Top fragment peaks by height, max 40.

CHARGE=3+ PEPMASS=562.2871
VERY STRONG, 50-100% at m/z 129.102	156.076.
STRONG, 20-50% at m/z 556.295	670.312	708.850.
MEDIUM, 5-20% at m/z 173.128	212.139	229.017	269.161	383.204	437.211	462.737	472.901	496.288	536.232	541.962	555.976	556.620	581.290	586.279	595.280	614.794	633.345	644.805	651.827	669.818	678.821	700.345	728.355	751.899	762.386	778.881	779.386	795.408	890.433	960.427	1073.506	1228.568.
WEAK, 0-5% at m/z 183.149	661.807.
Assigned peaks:
| m/z | ion |
|---|---|
| 156.076 | y1 |
| 269.161 | y2 |
| 383.204 | y3 |
| 496.288 | y4 |
| 633.345 | y5 |
| 762.386 | y6 |
| 890.433 | y7 |
| 586.279 | y10++ |
| 1228.568 | y11 |
| 614.794 | y11++ |
| 678.821 | y12++ |
| 728.355 | y13++ |
| 778.881 | y14++ |
| 795.408 | b8 |
| 595.280 | b11++ |
| 651.827 | b12++ |
| 708.850 | b13++ |
| 437.211 | y7-NH3++ |
| 669.818 | y12-H2O++ |
| 670.312 | y12-NH3++ |
| 212.139 | b2-H2O |
| 700.345 | b13-NH3++ |
| 556.620 | prec-NH3+++ |
| 779.386 | y14++ isotope |
Call: KTVQGSGHQEHINIH (near certain, 99%)
Modified residues: none
Chemical formula: C71H113N25O23
Precursor mass error: -2.8 ppm
Matched intensity: 67%
Bonds covered: 12 of 14
From protein: Src substrate cortactin (CTTN, Q14247)
Position in protein: 42-56
Precursor neutral mass: 1683.839 Da
Residues whose order the peaks leave open: S6-H8

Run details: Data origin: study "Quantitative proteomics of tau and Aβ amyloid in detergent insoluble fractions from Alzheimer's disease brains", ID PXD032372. Biological source: Homo sapiens. Sarkosyl-insoluble pellets from frontal cortex of Alzheimer's disease brains were analysed by quantitative proteomics to measure amyloid-beta and tau peptides and their modifications. All runs are from AD brains; there is no control group. Sample conditions: material: frontal cortex; clinical group: Alzheimer's disease. Cleaved with Lys-N. The instrument was Orbitrap Eclipse, and the fragmentation method was HCD.